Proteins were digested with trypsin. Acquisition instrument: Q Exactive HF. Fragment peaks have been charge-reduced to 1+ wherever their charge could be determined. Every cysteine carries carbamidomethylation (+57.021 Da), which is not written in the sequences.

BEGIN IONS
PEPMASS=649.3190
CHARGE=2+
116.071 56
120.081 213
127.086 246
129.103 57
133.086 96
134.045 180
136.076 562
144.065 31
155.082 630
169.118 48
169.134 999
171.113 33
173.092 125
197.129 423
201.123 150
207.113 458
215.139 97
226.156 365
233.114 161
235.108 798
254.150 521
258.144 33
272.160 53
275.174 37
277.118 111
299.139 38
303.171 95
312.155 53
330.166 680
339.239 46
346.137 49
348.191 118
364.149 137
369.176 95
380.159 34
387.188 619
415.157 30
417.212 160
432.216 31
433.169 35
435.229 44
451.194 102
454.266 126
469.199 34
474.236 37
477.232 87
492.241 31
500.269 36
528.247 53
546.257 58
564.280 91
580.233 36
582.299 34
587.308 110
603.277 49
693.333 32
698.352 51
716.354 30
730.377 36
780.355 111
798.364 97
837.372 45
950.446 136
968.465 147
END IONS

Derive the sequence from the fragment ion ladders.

The precursor sits at m/z 649.3190 with charge 2+, so the neutral mass is 1296.623 Da.

We read the y series from the C-terminus, starting from water plus a proton (19.018):
y1 134.045: +115.027 = D
y2 233.114: +99.069 = V
y3 330.166: +97.052 = P
y4 387.188: +57.022 = G
y5 500.269: +113.081 = L/I
y6 587.308: +87.039 = S
y7 716.354: +129.046 = E
y9 950.446: +234.092 = possibly A + Y, or F + S, or H + P (order not shown)
Final y -> MH+: 347.18 = an unresolved gap

In the b series, reading runs from the N-terminus and begins at a proton (1.007):
b2 235.108: +234.101 = possibly A + Y, or F + S, or H + P (order not shown)
b3 348.191: +113.083 = L/I
b4 435.229: +87.038 = S
b5 582.299: +147.070 = F
b7 798.364: +216.065 = possibly D + T, or E + S (order not shown)
b9 968.465: +170.101 = possibly A + V, or G + L/I (order not shown)
Gap from the last b ion to MH+ - H2O: 311.16 = an unresolved gap

Combined: (234.101 Da)LSFESLGPVD. These steps give only the mass of each gap. Each L may be isoleucine.

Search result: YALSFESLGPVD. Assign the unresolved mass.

- YA: calculated 234.100, observed 234.101
The peptide's calculated mass is 1296.624 Da.

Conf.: very high, 99%
Fragment matches:
  134.045 y1
  233.114 y2
  330.166 y3
  387.188 y4
  500.269 y5
  587.308 y6
  716.354 y7
  950.446 y9
  235.108 b2
  348.191 b3
  435.229 b4
  582.299 b5
  798.364 b7
  968.465 b9
  312.155 y3-H2O
  369.176 y4-H2O
  417.212 b4-H2O
  564.280 b5-H2O
  693.333 b6-H2O
  780.355 b7-H2O
  207.113 a2
  127.086 GP-CO internal
  155.082 GP internal
  169.134 PV-CO internal
  171.113 LG internal
  197.129 PV internal
  201.123 LS internal
  254.150 GPV internal
  258.144 SLG internal
  272.160 ALS internal
  277.118 FE internal
  346.137 SFE-H2O internal
  364.149 SFE internal
  477.232 LSFE internal
  120.081 imm. F
  136.076 imm. Y